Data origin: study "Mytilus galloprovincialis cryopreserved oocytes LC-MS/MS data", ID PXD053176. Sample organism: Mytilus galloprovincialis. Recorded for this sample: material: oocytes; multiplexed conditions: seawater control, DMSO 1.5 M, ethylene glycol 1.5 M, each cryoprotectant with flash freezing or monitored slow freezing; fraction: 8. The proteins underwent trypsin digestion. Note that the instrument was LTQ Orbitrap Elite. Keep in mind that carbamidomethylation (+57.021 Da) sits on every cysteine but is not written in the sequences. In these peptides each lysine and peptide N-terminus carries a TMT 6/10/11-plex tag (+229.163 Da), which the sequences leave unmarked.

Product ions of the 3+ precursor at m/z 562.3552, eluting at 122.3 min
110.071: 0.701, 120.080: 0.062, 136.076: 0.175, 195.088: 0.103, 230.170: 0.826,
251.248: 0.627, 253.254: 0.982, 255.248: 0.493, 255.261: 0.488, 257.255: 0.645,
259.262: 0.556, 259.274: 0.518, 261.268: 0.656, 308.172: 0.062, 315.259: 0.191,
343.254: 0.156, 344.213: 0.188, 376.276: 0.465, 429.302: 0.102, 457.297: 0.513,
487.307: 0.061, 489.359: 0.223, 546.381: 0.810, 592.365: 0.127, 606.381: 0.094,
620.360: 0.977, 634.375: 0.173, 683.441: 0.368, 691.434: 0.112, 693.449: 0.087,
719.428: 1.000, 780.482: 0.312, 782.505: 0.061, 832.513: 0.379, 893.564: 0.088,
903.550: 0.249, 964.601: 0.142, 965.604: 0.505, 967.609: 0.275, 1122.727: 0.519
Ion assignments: [(376.276, "y1 +K"), (489.359, "y2 +I"), (546.381, "y3 +G"), (683.441, "y4 +H"), (782.505, "y5 +V"), (344.213, "b1 +N"), (457.297, "b2 +L"), (620.360, "b3 +Y"), (719.428, "b4 +V"), (832.513, "b5 +I"), (903.550, "b6 +A"), (429.302, "a2"), (592.365, "a3"), (691.434, "a4"), (195.088, "internal HG"), (308.172, "internal AVH"), (110.071, "immonium H"), (136.076, "immonium Y"), (230.170, "intact tag")]
Ranked matches:
- NLYVIAVHGIK: 99%
Formula: C74[13C]8H135N17[15N]2O18
Mass error: -0.2 ppm
Matched intensity: 49%
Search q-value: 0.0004
Residues the ladder does not order: none